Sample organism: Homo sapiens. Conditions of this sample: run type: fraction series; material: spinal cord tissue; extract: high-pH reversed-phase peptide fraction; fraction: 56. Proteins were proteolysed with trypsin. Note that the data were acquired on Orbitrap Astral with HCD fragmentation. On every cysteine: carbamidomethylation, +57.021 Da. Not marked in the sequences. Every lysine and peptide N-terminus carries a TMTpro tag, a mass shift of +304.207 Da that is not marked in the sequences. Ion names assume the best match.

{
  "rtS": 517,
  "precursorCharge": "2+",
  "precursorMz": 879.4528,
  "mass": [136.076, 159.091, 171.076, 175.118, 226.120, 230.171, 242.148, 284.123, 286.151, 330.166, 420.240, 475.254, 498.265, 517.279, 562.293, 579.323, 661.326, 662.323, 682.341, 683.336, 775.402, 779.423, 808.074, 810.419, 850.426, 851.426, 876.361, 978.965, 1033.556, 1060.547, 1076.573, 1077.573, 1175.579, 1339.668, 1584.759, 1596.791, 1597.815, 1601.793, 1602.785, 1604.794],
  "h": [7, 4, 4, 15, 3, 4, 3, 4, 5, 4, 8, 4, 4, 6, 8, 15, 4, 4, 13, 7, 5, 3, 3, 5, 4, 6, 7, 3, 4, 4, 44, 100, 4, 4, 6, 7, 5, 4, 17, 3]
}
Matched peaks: 136.08 imm(Y); 175.12 y1; 284.12 internal DPA; 286.15 y2-NH3; 330.17 internal VTE; 420.24 b1; 562.29 y4-NH3; 579.32 y4; 661.33 y11-NH3^2+; 682.34 b3; 850.43 b5; 1076.57 y9
Peptide call: DFDPAVTEYIQR
Estimated confidence: highly likely, 90%
Modifications: only the fixed ones
Molecular formula: C73[13C]7H121N17[15N]2O25
Calculated monoisotopic mass: 1756.8957 Da
Precursor error: -2.6 ppm
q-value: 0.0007
Taxon: Homo sapiens
Order not shown by the fragments: F2-D3, P4-A5, V6-E8, Y9-Q11